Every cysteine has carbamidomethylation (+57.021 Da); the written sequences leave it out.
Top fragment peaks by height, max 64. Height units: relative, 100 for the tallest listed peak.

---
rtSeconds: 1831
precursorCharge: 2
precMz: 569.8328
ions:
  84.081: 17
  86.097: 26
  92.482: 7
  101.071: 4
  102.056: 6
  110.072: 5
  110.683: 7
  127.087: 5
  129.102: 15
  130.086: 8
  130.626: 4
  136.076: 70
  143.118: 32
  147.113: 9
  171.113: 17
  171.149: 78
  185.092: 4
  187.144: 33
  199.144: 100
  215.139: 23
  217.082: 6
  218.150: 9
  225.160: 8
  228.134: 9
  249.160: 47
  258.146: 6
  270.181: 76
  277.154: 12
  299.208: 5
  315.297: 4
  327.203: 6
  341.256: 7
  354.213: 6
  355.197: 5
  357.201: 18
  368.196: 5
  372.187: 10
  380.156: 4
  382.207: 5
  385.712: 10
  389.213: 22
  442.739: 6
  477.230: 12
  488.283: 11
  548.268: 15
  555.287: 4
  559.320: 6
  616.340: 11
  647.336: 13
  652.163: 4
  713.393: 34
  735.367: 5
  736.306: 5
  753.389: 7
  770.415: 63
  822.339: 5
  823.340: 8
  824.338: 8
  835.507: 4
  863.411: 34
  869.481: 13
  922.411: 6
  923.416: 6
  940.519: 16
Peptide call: VVAVGPGAVNQK
Est. probability: 99%
Mods: none | Calculated mass: 1137.6506 Da | Mass error: +0.4 ppm | Bond coverage: 9 of 11 | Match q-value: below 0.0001 | Source protein: 10 kDa heat shock protein, mitochondrial (A0A8K2A5H0) | Neutral mass: 1137.651 Da | Stretches of unproven order: N10-Q11
Annotation: [(147.11, "y1"), (389.21, "y3"), (488.28, "y4"), (559.32, "y5"), (616.34, "y6"), (713.39, "y7"), (357.20, "y7^2"), (770.42, "y8"), (385.71, "y8^2"), (869.48, "y9"), (940.52, "y10"), (199.14, "b2"), (270.18, "b3"), (129.10, "y1-H2O"), (130.09, "y1-NH3"), (258.15, "y2-NH3"), (372.19, "y3-NH3"), (753.39, "y8-NH3"), (171.15, "a2"), (143.12, "int. VA-CO"), (171.11, "int. VA"), (228.13, "int. AVG"), (327.20, "int. VAVG"), (84.08, "K-NH3 immonium"), (101.07, "Q immonium")]

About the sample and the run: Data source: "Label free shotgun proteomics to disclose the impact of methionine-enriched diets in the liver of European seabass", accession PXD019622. The sample derives from Dicentrarchus labrax. Experimental condition: material: liver; time: 85 days of feeding. Proteins were proteolysed with trypsin. Mass spectrometer used: Q Exactive.